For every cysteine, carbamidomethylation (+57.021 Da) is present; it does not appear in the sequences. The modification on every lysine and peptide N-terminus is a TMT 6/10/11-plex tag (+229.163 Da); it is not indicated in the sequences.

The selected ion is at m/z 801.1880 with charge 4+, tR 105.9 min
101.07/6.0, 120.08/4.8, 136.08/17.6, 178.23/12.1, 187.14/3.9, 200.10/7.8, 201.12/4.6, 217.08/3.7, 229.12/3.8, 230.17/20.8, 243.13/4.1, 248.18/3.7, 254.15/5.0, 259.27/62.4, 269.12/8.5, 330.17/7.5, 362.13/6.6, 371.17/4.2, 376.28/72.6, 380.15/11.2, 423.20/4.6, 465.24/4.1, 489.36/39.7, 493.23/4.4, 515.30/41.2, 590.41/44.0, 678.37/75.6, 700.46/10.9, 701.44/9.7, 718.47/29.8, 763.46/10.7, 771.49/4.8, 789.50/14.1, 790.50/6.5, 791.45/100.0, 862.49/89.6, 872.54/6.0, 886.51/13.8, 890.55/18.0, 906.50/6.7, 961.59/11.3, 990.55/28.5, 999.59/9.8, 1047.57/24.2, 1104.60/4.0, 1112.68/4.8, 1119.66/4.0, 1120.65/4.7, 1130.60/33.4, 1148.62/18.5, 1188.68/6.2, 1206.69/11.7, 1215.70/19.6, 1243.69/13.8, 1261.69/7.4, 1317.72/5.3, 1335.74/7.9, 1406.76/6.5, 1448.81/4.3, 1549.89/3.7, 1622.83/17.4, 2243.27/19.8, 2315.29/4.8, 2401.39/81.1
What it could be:
  GIDYLAQGTLYTDIIESGTATAQTIK	0.99
Modified residues: only the fixed ones
Molecular formula: C137[13C]8H235N31[15N]2O47
Monoisotopic mass: 3200.7222 Da
Mass error: +0.2 ppm
Share of listed intensity explained: 75%
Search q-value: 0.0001
Source protein: GMP synthase [glutamine-hydrolyzing] (guaA, P29727)
Stretches of unproven order: G1-D3, Y11-I14, G18-T19
Peak assignments: 101.07 immonium Q | 136.08 immonium Y | 200.10 int(AQ) | 201.12 int(ID-CO) | 217.08 int(TD) | 229.12 int(ID) | 230.17 cleaved tag | 243.13 int(IE) | 330.17 int(TDI) | 362.13 int(YTD-H2O) | 376.28 y1 | 380.15 int(YTD) | 489.36 y2 | 493.23 int(LYTD) | 515.30 b3 | 590.41 y3 | 678.37 b4 | 700.46 y4-H2O | 701.44 y4-NH3 | 718.47 y4 | 763.46 a5 | 771.49 y5-H2O | 789.50 y5 | 791.45 b5 | 862.49 b6 | 872.54 y6-H2O | 890.55 y6 | 961.59 y7 | 990.55 b7 | 1047.57 b8 | 1119.66 y9 | 1130.60 b9-H2O | 1148.62 b9 | 1188.68 y10-H2O | 1206.69 y10 | 1243.69 b10-H2O | 1261.69 b10 | 1317.72 y11-H2O | 1335.74 y11 | 1406.76 b11-H2O | 1448.81 y12 | 1622.83 b13-H2O

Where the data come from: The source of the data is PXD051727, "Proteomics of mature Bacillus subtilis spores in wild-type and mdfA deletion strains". The material is from Bacillus subtilis PY79. Recorded for this sample: strain: PY79; material: mature spores; extract: high pH reversed-phase peptide fraction; fraction: 5. The peptides result from digestion with trypsin. Source instrument: Orbitrap Fusion.